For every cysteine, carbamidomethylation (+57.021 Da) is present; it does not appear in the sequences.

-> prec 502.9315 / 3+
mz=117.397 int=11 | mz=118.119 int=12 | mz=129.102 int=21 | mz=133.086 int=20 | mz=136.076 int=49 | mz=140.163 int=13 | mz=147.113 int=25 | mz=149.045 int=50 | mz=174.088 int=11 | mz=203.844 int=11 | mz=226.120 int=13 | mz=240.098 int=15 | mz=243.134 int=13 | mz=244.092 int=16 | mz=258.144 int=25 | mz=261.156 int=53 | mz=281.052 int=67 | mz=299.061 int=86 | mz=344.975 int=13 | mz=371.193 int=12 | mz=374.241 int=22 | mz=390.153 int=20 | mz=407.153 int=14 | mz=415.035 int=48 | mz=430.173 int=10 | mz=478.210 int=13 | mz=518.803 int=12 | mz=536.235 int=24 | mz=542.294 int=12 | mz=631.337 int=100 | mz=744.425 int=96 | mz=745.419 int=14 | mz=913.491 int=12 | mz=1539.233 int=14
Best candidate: SGLYDQVIEQLNK - 0.99
Modified residues: none; Chemical formula: C66H107N17O23; Theoretical neutral mass: 1505.7726 Da; Precursor mass error: +0.1 ppm; Intensity explained: 50%; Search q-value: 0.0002; Taxon: Bacillus subtilis; Precursor neutral mass: 1505.773 Da; Order not shown by the fragments: S1-L3, Y4-D5, Q6-V7, E9-Q10
Peak annotations: y1-H2O = 129.102, immonium Y = 136.076, y1 = 147.113, int(IE) = 243.134, int(DQ) = 244.092, b3 = 258.144, y2 = 261.156, int(IEQ) = 371.193, y3 = 374.241, int(YDQ) = 407.153, b5 = 536.235, y5 = 631.337, y6 = 744.425

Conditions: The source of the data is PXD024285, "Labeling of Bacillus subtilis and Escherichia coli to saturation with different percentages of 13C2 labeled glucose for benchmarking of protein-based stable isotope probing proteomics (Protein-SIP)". The study's record names Escherichia coli and Bacillus subtilis subsp. subtilis 6051-HGW. Digestion: trypsin. Mass spectrometer Q Exactive Plus, fragmentation HCD.